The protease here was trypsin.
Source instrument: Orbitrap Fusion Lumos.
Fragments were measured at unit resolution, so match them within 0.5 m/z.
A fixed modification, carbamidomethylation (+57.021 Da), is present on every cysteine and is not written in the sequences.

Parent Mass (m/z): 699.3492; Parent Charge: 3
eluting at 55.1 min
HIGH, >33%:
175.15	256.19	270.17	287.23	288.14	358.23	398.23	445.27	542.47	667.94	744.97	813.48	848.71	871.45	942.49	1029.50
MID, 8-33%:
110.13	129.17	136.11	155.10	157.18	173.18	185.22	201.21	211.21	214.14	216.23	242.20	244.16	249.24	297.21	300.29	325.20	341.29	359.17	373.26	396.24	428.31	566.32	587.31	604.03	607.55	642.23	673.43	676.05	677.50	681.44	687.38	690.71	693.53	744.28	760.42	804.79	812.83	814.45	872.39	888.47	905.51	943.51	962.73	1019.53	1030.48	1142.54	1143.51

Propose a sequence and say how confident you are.
ATDIAHNCGLQQVDRLER [99%]

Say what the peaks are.
110.13 -> immonium H, 155.10 -> b2-H2O, 157.18 -> y1-H2O, 173.18 -> b2, 175.15 -> y1, 270.17 -> b3-H2O, 287.23 -> y4++ or y2-NH3, 288.14 -> b3, 542.47 -> y13+++, 566.32 -> y14+++, 604.03 -> y15+++, 607.55 -> y10++, 642.23 -> y16+++, 676.05 -> y17+++, 687.38 -> y11++, 693.53 -> precursor-H2O+++, 744.28 -> y12++, 812.83 -> y13++, 848.71 -> y14++, 962.73 -> y16++

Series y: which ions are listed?
y1, y10, y11, y12, y13, y14, y15, y16 and y17.

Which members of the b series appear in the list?
b2 and b3.

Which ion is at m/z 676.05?
You are looking at y17+++ at m/z 676.05, which corresponds to the last 17 residues (TDIAHNCGLQQVDRLER), charge 3+.